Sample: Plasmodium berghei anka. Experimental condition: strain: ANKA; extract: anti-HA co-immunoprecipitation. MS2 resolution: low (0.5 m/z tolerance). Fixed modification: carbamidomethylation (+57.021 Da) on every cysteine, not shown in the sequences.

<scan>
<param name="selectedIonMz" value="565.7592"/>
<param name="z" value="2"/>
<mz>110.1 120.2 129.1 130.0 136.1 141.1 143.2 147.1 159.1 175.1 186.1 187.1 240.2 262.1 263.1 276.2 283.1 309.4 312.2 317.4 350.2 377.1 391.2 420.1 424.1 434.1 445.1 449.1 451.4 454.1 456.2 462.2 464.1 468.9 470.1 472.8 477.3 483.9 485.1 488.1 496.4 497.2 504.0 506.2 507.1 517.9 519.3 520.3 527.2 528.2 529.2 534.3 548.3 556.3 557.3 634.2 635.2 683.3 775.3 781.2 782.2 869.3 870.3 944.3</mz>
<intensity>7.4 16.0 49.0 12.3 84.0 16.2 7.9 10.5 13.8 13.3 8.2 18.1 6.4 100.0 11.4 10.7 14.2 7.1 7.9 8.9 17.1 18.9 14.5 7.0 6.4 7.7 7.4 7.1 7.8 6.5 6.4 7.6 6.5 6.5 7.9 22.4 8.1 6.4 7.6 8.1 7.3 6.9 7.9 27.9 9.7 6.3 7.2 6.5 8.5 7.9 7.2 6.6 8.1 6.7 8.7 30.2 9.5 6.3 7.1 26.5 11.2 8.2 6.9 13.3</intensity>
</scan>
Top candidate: GEYFKEN(+0.98)SR 0.99
Modifications: deamidation on N7; Elemental formula: C49H71N13O18; Monoisotopic mass: 1129.5040 Da; Share of listed intensity explained: 54%; Cleavages seen: 7 of 8; Precursor neutral mass: 1129.504 Da; Order not shown by the fragments: G1-E2
Explained peaks:
- 175.1: y1
- 262.1: y2
- 377.1: y3
- 506.2: y4
- 634.2: y5
- 781.2: y6
- 391.2: y6++
- 944.3: y7
- 472.8: y7++
- 187.1: b2
- 350.2: b3
- 869.3: b7
- 488.1: y4-H2O
- 159.1: a2
- 120.2: immonium F
- 136.1: immonium Y
- 507.1: y4 isotope
- 635.2: y5 isotope
- 782.2: y6 isotope